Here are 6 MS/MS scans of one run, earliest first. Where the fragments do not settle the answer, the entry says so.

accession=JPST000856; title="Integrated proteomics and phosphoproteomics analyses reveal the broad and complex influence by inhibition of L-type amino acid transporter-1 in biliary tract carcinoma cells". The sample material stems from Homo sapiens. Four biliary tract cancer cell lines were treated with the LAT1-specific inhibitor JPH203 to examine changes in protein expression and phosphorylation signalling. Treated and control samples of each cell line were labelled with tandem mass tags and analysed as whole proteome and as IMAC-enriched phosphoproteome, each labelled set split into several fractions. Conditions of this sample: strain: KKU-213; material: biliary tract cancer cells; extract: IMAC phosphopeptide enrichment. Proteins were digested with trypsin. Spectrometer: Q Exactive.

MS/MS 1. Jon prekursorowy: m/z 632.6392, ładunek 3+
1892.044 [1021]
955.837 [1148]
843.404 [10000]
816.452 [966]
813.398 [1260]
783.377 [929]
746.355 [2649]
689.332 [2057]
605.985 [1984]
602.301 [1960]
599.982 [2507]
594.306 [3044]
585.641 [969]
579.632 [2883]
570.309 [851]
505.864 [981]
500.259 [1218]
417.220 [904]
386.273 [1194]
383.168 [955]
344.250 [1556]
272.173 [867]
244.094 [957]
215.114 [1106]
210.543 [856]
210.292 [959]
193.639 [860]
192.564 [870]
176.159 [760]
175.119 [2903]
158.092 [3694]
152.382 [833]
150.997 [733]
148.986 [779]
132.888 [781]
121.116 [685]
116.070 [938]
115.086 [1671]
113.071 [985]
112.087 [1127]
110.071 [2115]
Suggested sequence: [TMT6plex]-RT[Phospho]SNERPGSGQGQGR
ID confidence: low, 50%
Could also be: [TMT6plex]-RTS[Phospho]NERPGSGQGQGR (low, 50%)
Identified fragments under the best match:
843.404: y9
158.092: y1-NH3
175.119: y1
746.355: y8
599.982: prec-H3PO4+++
689.332: y7
602.301: y6
500.259: y10++
386.273: b1
112.087: immonium R-NH3
215.114: y2-NH3
244.094: int(NE)
417.220: y4
193.639: b1++

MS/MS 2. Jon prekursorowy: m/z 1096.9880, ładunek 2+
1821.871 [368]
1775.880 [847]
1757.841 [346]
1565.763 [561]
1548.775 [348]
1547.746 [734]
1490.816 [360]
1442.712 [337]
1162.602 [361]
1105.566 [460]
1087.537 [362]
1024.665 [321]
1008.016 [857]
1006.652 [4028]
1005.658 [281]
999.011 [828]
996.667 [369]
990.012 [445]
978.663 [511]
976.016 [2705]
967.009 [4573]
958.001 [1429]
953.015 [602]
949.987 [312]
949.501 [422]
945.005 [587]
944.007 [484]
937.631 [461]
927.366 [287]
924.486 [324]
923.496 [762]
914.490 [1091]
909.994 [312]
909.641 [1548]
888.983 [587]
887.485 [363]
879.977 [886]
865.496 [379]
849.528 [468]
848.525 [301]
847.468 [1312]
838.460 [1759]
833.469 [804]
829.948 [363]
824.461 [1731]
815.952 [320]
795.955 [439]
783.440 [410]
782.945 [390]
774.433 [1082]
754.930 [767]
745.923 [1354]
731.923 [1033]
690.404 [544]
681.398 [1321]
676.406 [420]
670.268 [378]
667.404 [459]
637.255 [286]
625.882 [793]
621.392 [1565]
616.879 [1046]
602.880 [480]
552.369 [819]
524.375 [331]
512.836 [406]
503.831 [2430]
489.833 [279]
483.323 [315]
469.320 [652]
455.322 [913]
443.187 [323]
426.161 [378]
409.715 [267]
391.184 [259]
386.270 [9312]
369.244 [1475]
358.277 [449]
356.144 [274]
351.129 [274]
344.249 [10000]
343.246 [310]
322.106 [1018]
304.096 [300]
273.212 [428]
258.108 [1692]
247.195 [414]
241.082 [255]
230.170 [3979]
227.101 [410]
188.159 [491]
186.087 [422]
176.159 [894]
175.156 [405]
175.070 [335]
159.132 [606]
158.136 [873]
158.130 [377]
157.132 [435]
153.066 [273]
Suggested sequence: [TMT6plex]-RPPK[TMT6plex]S[Phospho]PEEEGQM[Oxidation]S[Phospho]S
ID confidence: fairly high, 95%
Could also be: [TMT6plex]-RPPK[TMT6plex]S[Phospho]PEEEGQM[Oxidation]SS[Phospho] (very low, 5%)
Share of listed intensity explained: 33%
Identified fragments under the best match:
386.270: b1
1006.652: b5-H3PO4
230.170: tag ion
838.460: b11-H3PO4++
909.641: a4
745.923: b9-H3PO4++
681.398: b8-H3PO4++
774.433: b10-H3PO4++
616.879: b7-H3PO4++
322.106: y3-H3PO4
455.322: a2
552.369: int(PPK[TMT6plex])
937.631: b4
358.277: a1
670.268: int(PEEEGQ)
1490.816: b9-H3PO4
175.070: y2-H3PO4
483.323: b2
356.144: int(PEE)

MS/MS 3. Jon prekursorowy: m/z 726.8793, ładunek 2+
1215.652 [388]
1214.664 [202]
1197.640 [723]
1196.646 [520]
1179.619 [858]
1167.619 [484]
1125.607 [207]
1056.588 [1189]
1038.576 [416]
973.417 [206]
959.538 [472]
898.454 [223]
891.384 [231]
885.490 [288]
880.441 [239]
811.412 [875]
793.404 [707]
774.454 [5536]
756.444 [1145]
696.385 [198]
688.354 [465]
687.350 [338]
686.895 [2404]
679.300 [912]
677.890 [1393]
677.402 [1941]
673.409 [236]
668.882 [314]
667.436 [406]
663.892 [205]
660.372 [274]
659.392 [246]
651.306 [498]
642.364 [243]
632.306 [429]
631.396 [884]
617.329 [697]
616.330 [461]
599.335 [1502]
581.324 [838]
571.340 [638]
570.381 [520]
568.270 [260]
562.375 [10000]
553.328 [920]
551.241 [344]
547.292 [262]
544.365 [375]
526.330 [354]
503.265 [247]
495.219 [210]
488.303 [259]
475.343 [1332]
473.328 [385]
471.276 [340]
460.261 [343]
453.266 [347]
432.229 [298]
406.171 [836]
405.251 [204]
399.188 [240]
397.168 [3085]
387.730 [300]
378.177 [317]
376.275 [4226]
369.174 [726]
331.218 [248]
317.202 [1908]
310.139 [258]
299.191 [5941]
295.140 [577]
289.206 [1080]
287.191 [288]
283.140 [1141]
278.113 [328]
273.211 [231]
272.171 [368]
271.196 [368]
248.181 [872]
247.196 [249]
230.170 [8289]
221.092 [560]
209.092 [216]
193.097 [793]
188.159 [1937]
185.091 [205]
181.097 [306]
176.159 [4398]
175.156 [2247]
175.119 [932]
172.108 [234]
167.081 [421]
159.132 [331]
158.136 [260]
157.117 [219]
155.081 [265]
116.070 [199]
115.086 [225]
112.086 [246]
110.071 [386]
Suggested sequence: [TMT6plex]-S[Phospho]VT[Phospho]LTSVK[TMT6plex]
ID confidence: low, 55%
Could also be: [TMT6plex]-S[Phospho]VTLT[Phospho]SVK[TMT6plex] (very low, 30%); [TMT6plex]-SVT[Phospho]LT[Phospho]SVK[TMT6plex] (very low, 15%)
Identified fragments under the best match:
562.375: y3
230.170: tag ion
376.275: y1
397.168: b1
677.890: prec-H3PO4++
475.343: y2
1056.588: y7
369.174: a1
793.404: b5-H3PO4
1038.576: y7-H2O
544.365: y3-H2O
880.441: b6-H3PO4
891.384: b5
495.219: int(VT[Phospho]LT)

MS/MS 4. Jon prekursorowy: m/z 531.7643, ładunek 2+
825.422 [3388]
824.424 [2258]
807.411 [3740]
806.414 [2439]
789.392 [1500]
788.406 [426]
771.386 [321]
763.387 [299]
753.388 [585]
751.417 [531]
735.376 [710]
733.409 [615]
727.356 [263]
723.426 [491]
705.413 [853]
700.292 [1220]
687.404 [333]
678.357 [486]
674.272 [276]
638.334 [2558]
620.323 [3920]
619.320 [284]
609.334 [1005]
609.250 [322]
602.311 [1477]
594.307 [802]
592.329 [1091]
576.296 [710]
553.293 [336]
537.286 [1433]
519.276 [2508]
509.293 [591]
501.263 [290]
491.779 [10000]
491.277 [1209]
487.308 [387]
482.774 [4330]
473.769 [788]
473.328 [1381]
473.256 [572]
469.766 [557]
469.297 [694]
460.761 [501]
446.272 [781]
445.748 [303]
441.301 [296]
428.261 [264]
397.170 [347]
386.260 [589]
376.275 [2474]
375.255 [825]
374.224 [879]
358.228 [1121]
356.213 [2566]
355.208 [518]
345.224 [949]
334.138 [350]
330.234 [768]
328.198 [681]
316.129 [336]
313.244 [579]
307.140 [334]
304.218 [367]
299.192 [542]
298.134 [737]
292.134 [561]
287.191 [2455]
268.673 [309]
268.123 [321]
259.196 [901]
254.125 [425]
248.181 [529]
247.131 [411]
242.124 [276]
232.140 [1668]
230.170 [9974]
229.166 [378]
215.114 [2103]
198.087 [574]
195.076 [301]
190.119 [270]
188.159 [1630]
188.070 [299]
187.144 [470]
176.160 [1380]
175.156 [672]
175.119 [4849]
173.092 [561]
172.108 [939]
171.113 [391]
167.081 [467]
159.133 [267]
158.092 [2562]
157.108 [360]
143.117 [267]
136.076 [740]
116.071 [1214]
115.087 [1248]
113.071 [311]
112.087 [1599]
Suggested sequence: [TMT6plex]-GS[Phospho]YTIGR
ID confidence: fairly high, 95%
Could also be: none found
Share of listed intensity explained: 40%
Identified fragments:
230.170: tag ion
175.119: y1
482.774: prec-H3PO4++
620.323: b4-H3PO4
356.213: b2-H3PO4
158.092: y1-NH3
519.276: b3-H3PO4
287.191: b1
215.114: y2-NH3
232.140: y2
112.087: immonium R-NH3
700.292: b4-H2O
609.334: y5
345.224: y3
259.196: a1
446.272: y4
136.076: immonium Y
328.198: y3-NH3
733.409: b5-H3PO4
678.357: y6-H3PO4
157.108: y1-H2O
428.261: y4-H2O

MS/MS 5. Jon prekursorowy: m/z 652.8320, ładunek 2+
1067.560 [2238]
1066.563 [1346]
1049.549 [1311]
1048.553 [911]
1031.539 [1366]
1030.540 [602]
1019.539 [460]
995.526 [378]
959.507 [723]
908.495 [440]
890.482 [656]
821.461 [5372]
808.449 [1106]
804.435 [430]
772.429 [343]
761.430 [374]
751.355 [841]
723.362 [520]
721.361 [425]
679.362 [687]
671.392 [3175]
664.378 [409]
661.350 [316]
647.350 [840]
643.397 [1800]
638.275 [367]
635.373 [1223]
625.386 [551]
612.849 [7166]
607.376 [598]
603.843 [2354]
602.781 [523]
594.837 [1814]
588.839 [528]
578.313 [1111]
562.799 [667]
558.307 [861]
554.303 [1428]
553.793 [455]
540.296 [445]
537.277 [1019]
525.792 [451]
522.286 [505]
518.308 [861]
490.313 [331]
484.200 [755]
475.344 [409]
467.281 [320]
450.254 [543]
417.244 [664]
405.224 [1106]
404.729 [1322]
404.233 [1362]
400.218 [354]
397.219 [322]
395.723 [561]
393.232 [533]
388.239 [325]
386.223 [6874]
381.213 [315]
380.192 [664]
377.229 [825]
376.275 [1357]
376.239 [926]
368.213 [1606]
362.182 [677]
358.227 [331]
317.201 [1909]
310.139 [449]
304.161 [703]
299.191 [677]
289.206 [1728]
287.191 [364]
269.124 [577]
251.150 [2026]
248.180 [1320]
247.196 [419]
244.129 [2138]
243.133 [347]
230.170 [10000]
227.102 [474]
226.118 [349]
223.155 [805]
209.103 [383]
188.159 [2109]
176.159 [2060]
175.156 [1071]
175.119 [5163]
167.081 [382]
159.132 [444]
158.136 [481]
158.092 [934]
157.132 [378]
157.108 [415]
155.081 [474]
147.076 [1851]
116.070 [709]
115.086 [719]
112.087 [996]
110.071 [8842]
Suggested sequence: [TMT6plex]-SS[Phospho]PGIHLER
ID confidence: fairly high, 90%
Could also be: [TMT6plex]-S[Phospho]SPGIHLER (very low, 5%)
Share of listed intensity explained: 46%
Identified fragments under the best match:
230.170: tag ion
110.071: immonium H
386.223: b2-H3PO4
821.461: y7
175.119: y1
603.843: prec-H3PO4++
317.201: b1
289.206: a1
554.303: y4
405.224: int(PGIH)
537.277: y4-NH3
112.087: immonium R-NH3
158.092: y1-NH3
518.308: int(PGIHL)
751.355: b5
647.350: int(PGIHLE)
484.200: b2
304.161: y2
362.182: int(HLE-H2O)
380.192: int(HLE)
417.244: y3
890.482: y8-H3PO4
395.723: b6-H3PO4++
723.362: a5
540.296: b4-H3PO4
804.435: y7-NH3
157.108: y1-H2O
638.275: b4
400.218: y3-NH3

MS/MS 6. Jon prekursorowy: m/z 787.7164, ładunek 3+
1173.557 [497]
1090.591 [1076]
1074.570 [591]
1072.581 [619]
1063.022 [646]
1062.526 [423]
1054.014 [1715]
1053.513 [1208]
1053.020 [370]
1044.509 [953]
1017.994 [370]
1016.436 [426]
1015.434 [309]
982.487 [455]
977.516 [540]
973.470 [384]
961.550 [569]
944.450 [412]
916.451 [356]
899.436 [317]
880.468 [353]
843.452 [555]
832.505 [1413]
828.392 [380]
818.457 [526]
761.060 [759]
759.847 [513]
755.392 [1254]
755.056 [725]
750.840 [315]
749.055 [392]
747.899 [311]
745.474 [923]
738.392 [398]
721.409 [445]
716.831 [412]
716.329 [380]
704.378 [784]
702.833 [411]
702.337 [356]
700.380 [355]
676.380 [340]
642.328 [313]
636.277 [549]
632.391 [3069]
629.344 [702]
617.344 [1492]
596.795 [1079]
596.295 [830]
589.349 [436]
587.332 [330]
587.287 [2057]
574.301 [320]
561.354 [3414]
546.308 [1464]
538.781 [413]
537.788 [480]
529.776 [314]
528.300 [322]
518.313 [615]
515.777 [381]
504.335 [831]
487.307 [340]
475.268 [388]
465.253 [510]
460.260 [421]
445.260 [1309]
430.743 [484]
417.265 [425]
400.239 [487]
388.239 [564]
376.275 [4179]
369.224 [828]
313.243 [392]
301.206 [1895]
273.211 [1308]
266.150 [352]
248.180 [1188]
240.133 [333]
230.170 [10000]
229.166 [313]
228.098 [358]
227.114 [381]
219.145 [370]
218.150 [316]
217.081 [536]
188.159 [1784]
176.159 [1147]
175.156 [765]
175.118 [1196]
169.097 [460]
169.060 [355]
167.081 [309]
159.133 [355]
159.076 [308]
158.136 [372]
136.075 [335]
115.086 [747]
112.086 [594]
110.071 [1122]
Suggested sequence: [TMT6plex]-ASGTASRS[Phospho]EDEESLAGQK[TMT6plex]
ID confidence: high, 99%
Could also be: none found
Share of listed intensity explained: 58%
Identified fragments:
230.170: tag ion
376.275: y1
561.354: y3
632.391: y4
587.287: b10-H3PO4++
301.206: b1
617.344: b5
546.308: b4
832.505: y6
445.260: b3
273.211: a1
755.392: prec-H3PO4+++ isotope
1090.591: y8
745.474: y5
504.335: y2
704.378: b6
755.056: prec-H3PO4+++
1072.581: y8-H2O
518.313: a4
112.086: immonium R-NH3
961.550: y7
388.239: b2
843.452: b7-NH3
636.277: b10++
217.081: int(ES)
759.847: b13-H3PO4++
465.253: b8-H3PO4++
1173.557: b10-H3PO4
430.743: b7++
589.349: a5
417.265: a3
716.831: b12-H3PO4++ isotope
944.450: b17-H3PO4++
716.329: b12-H3PO4++
676.380: a6
487.307: y2-NH3
528.300: b4-H2O
529.776: b9-H3PO4++
159.076: int(GT)